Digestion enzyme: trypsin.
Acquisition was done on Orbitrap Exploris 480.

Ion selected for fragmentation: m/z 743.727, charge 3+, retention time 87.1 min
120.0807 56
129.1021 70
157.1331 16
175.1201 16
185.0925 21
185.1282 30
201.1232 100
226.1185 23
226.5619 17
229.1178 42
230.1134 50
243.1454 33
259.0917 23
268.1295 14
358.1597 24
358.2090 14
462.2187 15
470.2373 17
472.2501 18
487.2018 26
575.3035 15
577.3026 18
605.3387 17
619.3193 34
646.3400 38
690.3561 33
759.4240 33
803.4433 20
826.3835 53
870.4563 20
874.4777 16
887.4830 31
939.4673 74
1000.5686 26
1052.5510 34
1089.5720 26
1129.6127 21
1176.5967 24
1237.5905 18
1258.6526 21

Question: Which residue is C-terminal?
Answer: Residue: asparagine (N).

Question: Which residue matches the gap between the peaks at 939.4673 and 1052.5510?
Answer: A difference of 113.0837 is observed; it matches leucine or isoleucine (L/I), residue mass 113.0841.

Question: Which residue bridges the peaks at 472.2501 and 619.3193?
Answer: The observed gap, 147.0692, agrees with the residue mass of phenylalanine (F), 147.0684.

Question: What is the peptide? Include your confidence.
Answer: LAHGFADNLLTTTALAFNKPN, very high, 99%

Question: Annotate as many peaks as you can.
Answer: 120.0807: imm(F) | 157.1331: a2 | 185.1282: b2 | 230.1134: y2 | 243.1454: NK internal | 358.2090: y3 | 470.2373: b9²⁺ | 472.2501: y4 | 577.3026: b11²⁺ | 619.3193: y5 | 690.3561: y6 | 759.4240: y14²⁺ | 803.4433: y7 | 826.3835: b8 | 870.4563: b17-H2O²⁺ | 874.4777: y8 | 939.4673: b9 | 1052.5510: b10

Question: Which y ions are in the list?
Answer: y2, y3, y4, y5, y6, y7, y8 and y14.

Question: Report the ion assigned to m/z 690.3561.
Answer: The m/z 690.3561 peak is y6, meaning the last 6 residues (AFNKPN), charge 1+.

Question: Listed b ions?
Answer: b2, b8, b9, b10 and b11.

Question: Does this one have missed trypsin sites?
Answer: No.